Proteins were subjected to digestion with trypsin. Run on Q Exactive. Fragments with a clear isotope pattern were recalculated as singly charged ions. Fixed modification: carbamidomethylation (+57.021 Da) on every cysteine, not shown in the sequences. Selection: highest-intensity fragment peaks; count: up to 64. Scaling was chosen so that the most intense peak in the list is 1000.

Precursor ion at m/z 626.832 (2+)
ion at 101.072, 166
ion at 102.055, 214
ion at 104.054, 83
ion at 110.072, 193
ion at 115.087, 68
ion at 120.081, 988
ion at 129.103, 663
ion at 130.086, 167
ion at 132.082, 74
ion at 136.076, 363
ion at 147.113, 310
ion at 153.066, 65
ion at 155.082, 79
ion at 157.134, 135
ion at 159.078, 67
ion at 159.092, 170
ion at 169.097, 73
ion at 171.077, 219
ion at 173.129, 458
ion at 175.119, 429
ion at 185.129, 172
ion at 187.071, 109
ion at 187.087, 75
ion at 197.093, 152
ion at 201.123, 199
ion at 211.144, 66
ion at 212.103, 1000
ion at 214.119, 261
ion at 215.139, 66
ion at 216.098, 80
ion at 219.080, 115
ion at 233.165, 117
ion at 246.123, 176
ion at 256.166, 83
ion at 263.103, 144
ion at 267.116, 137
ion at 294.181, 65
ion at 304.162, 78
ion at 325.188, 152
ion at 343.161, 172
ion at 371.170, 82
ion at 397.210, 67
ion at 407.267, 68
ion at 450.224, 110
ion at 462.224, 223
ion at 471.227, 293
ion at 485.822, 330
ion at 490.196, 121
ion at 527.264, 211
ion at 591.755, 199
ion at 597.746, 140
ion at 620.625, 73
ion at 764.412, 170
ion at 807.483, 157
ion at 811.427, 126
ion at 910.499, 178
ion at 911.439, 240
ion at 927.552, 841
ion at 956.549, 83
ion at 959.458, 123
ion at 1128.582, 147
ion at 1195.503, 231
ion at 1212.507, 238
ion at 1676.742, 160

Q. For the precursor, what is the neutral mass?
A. Neutral mass = 2 × (m/z − 1.00728) = 1251.649 Da.

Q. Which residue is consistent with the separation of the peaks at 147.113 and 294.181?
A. The two peaks differ by 147.068; this matches phenylalanine (F), residue mass 147.068.

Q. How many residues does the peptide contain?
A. Residue count: 10.

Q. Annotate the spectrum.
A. y1 147.113 | y2 294.181 | y3 407.267 | y6 811.427 | y7 910.499 | b2 214.119 | b3 343.161 | y1-H2O 129.103 | y1-NH3 130.086 | b2-NH3 197.093 | imm Q 101.072 | imm E 102.055 | imm F 120.081

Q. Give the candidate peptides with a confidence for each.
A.
- VNEVQFEIFK	99%

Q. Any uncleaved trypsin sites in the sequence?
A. It has none.

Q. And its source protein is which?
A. DNA-directed RNA polymerase II subunit RPB1-A (TRP4.8, P17546), residues 17 to 26; number of other genes with the same peptide: 1.

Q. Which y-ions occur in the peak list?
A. y1, y2, y3, y6 and y7.